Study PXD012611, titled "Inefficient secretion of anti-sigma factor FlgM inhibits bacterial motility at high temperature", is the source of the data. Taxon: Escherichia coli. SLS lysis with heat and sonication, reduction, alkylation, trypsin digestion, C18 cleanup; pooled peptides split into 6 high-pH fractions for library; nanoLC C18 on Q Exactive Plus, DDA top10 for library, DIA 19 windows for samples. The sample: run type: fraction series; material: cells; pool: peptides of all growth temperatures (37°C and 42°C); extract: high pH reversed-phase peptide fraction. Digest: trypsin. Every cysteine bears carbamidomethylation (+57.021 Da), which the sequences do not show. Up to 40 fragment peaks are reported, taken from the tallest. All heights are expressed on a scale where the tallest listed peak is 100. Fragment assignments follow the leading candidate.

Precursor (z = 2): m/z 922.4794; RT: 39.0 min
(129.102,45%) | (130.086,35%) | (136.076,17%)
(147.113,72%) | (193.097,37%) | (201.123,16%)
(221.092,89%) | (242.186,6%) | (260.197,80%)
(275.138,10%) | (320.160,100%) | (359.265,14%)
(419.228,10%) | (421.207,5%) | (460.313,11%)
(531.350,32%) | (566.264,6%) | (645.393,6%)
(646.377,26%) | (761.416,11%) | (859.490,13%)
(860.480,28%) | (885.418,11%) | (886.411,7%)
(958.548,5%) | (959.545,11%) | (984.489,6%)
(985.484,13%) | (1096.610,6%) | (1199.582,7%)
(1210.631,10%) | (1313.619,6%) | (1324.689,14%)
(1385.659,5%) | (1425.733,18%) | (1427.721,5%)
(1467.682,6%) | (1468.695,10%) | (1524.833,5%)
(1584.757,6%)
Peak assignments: y(1) +K (147.113), y(2) +I (260.197), y(3) +V (359.265), y(4) +T (460.313), y(5) +A (531.350), y(6) +N[+0.9840] (646.377), y(7) +D (761.416), y(8) +V (860.480), y(9) +V (959.545), y(10) +H (1096.610), y(11) +N (1210.631), y(12) +N (1324.689), y(13) +T (1425.733), b(2) +GY (221.092), b(3) +V (320.160), b(4) +V (419.228), b(8) (885.418), b(9) +V (984.489), b(12) +VDN[+0.9840] (1313.619), b(15) +ATV (1584.757), y(1)-H2O (129.102), y(1)-NH3 (130.086), y(2)-H2O (242.186), b(14)-H2O (1467.682), a(2) (193.097), int. VT (201.123), imm Y (136.076), b(14)-H2O M+1 (1468.695)
Sequence: GYVVTNNHVVDN[+0.9840]ATVIK
Reliability: 95%
Close rivals: none
Chemical formula: C81H130N22O27; Monoisotopic mass: 1842.9476 Da; Error: -1.8 ppm; Intensity explained: 90%; Backbone bonds with an ion: 15 of 16; Protein: Periplasmic serine endoprotease DegP (degP, P0C0V1); Residues: 124-140; Species: Escherichia coli; Neutral mass: 1842.944 Da; Residues whose order the peaks leave open: G1-Y2